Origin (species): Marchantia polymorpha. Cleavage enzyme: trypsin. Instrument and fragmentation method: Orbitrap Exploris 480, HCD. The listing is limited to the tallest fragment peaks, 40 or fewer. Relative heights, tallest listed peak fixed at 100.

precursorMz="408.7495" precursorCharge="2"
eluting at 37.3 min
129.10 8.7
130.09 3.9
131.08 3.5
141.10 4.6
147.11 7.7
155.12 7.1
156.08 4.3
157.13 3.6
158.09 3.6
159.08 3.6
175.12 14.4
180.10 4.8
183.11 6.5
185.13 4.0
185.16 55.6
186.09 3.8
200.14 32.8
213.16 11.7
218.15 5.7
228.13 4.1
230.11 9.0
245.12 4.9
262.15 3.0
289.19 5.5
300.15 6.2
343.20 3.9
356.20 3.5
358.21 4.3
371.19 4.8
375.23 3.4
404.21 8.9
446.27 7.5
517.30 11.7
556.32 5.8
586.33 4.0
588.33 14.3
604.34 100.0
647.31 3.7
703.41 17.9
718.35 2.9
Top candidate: IVSAALSR
Confidence: 0.99
Other candidates: none
Elemental formula: C35H65N11O11 | Calculated monoisotopic mass: 815.4865 Da | Matched intensity: 64% | Bond coverage: 7 of 7 | Source protein: Biotin carboxylase (AXG93_669s1170, A0A176W9Z8) | Organism: Marchantia polymorpha | Precursor neutral mass: 815.484 Da | Cleavage: one end was not made by the enzyme | Order not shown by the fragments: none
Annotated peaks:
129.10 8.7 (none)
130.09 3.9 (none)
131.08 3.5 (internal-SA-CO)
141.10 4.6 (none)
147.11 7.7 (none)
155.12 7.1 (none)
156.08 4.3 (none)
157.13 3.6 (internal-AL-CO)
158.09 3.6 (y1-NH3)
159.08 3.6 (internal-SA)
175.12 14.4 (y1)
180.10 4.8 (none)
183.11 6.5 (none)
185.13 4.0 (internal-AL)
185.16 55.6 (a2)
186.09 3.8 (none)
200.14 32.8 (none)
213.16 11.7 (b2)
218.15 5.7 (none)
228.13 4.1 (none)
230.11 9.0 (internal-SAA)
245.12 4.9 (y2-NH3)
262.15 3.0 (y2)
289.19 5.5 (none)
300.15 6.2 (none)
343.20 3.9 (internal-SAAL)
356.20 3.5 (none)
358.21 4.3 (y3-NH3)
371.19 4.8 (none)
375.23 3.4 (y3)
404.21 8.9 (none)
446.27 7.5 (y4)
517.30 11.7 (y5)
556.32 5.8 (none)
586.33 4.0 (y6-H2O)
588.33 14.3 (none)
604.34 100.0 (y6)
647.31 3.7 (none)
703.41 17.9 (y7)
718.35 2.9 (none)